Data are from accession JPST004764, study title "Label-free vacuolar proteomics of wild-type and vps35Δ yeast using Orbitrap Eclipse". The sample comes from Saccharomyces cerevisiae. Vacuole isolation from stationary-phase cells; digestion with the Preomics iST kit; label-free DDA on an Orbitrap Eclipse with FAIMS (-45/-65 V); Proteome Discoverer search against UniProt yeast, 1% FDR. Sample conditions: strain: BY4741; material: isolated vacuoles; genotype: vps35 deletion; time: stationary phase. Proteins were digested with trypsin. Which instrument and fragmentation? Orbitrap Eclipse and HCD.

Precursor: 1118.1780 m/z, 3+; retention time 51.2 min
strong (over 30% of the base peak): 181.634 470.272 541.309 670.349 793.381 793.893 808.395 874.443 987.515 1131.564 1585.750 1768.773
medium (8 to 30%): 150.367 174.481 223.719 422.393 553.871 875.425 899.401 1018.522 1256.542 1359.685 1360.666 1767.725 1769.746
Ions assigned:
| m/z | ion |
|---|---|
| 470.272 | y4+ |
| 541.309 | y5+ +A |
| 670.349 | y6+ +E |
| 874.443 | y8+ +GF |
| 987.515 | y9+ +L |
| 1131.564 | y11+ +GS |
| 1359.685 | y13+ +NN |
| 1585.750 | y15+ +PE |
| 793.381 | y15++ |
| 808.395 | b8+ |
| 1018.522 | b10+ +PI |
Peptide: SANGDLHLPISNEQC[Carbamidomethyl]MPENNGSLGFEAPTPR
Est. probability: 90%
Could also be: none
Modifications: carbamidomethylation on C15
Formula: C140H218N42O50S2
Calculated mass: 3351.5248 Da
Precursor mass error: -3.8 ppm
Cleavages seen: 10 of 30
Protein: Calcium channel YVC1 (YVC1, Q12324)
Taxon: Saccharomyces cerevisiae
Stretches of unproven order: S1-L8, P9-I10, S11-M16, P17-E18, G21-S22, G24-F25, P28-R31